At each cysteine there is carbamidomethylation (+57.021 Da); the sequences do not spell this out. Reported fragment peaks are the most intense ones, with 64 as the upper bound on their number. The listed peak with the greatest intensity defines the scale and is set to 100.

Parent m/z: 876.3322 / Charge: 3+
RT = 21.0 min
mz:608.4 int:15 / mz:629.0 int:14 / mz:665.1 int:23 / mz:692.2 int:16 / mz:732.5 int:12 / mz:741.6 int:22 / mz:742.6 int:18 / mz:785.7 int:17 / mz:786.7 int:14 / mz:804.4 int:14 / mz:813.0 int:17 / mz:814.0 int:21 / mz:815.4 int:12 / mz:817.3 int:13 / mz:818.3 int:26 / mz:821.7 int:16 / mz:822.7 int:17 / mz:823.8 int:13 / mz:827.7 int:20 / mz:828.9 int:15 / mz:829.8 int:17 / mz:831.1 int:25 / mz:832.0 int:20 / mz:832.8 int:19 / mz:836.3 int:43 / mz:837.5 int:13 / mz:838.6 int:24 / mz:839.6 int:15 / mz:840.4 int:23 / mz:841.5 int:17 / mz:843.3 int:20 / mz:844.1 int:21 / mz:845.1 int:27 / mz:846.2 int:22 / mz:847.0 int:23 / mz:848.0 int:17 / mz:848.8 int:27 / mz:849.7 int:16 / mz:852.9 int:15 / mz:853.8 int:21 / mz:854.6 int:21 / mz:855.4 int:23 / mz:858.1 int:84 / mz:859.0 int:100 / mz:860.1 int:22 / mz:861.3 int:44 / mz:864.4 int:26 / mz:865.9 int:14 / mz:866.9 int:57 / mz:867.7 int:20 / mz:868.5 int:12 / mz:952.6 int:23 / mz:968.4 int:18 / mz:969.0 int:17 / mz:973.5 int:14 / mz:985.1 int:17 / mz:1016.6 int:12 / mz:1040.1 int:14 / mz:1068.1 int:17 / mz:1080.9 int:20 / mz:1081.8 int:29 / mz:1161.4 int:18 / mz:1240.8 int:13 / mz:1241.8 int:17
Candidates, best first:
- TTYCRPSCCVSSCCRPQCCQ - 35%
Fragment annotation:
y(5) 692.2
y(15)++ 973.5
b(15)++ 968.4
b(17)++ 1080.9

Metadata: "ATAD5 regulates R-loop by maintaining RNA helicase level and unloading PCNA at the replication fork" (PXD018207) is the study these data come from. Organism(s): Homo sapiens. Enzymatic digestion was performed using trypsin. Run on Orbitrap Fusion Lumos, fragmented with CID. Low-resolution MS/MS; allow 0.5 m/z on fragment masses.